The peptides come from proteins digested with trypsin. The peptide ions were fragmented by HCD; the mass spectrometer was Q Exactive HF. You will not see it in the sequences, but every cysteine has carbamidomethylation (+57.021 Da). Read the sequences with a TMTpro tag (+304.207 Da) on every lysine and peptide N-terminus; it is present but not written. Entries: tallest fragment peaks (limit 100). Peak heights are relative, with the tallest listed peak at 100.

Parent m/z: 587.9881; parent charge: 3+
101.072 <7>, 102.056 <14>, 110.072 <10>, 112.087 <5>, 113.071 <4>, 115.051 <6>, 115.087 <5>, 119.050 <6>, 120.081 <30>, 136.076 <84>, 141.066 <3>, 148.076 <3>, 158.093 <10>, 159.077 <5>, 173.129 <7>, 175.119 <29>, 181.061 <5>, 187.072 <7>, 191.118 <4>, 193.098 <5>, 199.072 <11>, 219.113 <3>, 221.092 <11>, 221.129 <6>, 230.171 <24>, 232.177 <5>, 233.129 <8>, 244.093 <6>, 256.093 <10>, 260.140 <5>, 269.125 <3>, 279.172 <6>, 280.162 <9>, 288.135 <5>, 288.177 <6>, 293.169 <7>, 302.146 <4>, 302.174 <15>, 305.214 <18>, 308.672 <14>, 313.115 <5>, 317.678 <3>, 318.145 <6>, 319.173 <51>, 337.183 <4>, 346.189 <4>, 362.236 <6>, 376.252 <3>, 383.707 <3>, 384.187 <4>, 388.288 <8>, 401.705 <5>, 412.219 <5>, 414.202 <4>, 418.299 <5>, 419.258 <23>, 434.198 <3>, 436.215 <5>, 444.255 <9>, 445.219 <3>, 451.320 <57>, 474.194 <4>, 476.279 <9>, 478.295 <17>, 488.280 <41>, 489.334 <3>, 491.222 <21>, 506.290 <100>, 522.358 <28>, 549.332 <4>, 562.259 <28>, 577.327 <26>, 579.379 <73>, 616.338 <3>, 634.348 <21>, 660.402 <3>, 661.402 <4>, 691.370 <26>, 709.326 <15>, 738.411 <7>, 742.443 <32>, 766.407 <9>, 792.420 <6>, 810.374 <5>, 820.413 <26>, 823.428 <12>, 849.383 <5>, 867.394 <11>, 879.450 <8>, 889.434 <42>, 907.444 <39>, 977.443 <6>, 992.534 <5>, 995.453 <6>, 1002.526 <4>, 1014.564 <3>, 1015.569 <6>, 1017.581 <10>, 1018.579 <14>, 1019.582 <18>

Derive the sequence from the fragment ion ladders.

In neutral form, the 3+ precursor at m/z 587.9881 has a mass of 1760.942 Da.

Series: y; read from: C-terminus; start: water plus a proton (19.018):
y1 451.320: +432.302 = K(+304.21)
y2 522.358: +71.038 = A
y3 579.379: +57.021 = G
y4 742.443: +163.064 = Y
From the last y ion to the whole peptide (MH+): 1019.51 = an unresolved gap

For the b series, read from the N-terminus and start from a proton (1.007):
b1 419.258: +418.251 = N with the terminal +304.21
b2 476.279: +57.021 = G
b3 577.327: +101.048 = T
b4 634.348: +57.021 = G
b5 691.370: +57.022 = G
b6 820.413: +129.043 = E
b7 907.444: +87.031 = S

Given the precursor mass, the b ion at 907.444 and the y ion at 742.443 break bonds that are 113.07 apart: L/I

For the matched peptide, NGTGGESIYGAK, the calculated mass is 1760.955 Da. Caveat: nothing in these steps tells L from I.

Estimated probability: 0.90
Annotated peaks: 136.076 Y immonium, 579.379 y(3)+, 451.320 y(1)+, 889.434 b(7)-H2O+, 907.444 b(7)+, 742.443 y(4)+, 522.358 y(2)+, 577.327 b(3)+, 691.370 b(5)+, 820.413 b(6)+, 419.258 b(1)+, 634.348 b(4)+, 305.214 cleaved tag, 102.056 E immonium, 476.279 b(2)+, 879.450 a(7)+, 244.093 int GGE, 792.420 a(6)+, 549.332 a(3)+, 1002.526 b(8)-H2O+, 616.338 b(4)-H2O+